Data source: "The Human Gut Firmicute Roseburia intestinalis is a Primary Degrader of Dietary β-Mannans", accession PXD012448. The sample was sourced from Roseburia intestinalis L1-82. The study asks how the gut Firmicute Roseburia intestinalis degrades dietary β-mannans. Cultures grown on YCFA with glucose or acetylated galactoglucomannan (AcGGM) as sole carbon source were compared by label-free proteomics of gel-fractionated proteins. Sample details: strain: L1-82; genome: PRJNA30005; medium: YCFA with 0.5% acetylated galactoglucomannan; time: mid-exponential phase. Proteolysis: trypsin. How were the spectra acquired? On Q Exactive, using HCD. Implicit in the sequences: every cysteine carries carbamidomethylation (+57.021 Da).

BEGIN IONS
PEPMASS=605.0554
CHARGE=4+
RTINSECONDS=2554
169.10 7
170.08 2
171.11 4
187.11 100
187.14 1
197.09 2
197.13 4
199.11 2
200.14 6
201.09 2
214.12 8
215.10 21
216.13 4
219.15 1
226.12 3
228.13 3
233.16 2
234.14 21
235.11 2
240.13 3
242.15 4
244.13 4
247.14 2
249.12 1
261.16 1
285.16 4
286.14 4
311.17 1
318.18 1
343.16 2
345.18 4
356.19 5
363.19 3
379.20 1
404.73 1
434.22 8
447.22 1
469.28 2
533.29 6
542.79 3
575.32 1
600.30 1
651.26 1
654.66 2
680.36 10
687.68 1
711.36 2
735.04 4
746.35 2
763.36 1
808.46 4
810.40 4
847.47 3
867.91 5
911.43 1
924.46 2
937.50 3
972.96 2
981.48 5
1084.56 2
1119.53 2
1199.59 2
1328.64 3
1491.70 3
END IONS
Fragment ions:
y2 +SK	234.14
y3 +E	363.19
y4 +A	434.22
y5 +V	533.29
y6 +F	680.36
y7 +K	808.46
y7 2+	404.73
y8 +E	937.50
y9 +F	1084.56
y9 2+	542.79
y10 +D	1199.59
y10 2+	600.30
y11 +E	1328.64
y12 +Y	1491.70
y12 2+	746.35
y13 2+ +K	810.40
y14 2+ +D	867.91
y15 2+ +I	924.46
y16 2+ +N	981.48
y16 3+	654.66
y17 3+ +V	687.68
y18 3+ +A	711.36
y19 3+ +A	735.04
b2 +DV	215.10
b3 +A	286.14
y2-H2O	216.13
y3-H2O	345.18
y16-NH3 2+	972.96
b2-H2O	197.09
a2	187.11
int VA	171.11
int NI-CO	200.14
int AE	201.09
int VN	214.12
int FV-CO	219.15
int NI	228.13
int VAA	242.15
int DK	244.13
int FV	247.14
int AVN	285.16
int FVA	318.18
int NID	343.16
int AAVN	356.19
int FVAE	447.22
Call: DVAAVNIDKYEDFEKFVAESK (very strong, 99%)
Calculated monoisotopic mass: 2416.1798 Da; Error: +5.2 ppm; Matched intensity: 87%; Bond coverage: 18 of 20; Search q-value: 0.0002; Protein match: Malonyl CoA-acyl carrier protein transacylase (fabD, A0AAQ2U903); Protein's organism: Roseburia intestinalis; Neutral mass: 2416.192 Da; Stretches of unproven order: D1-V2, S20-K21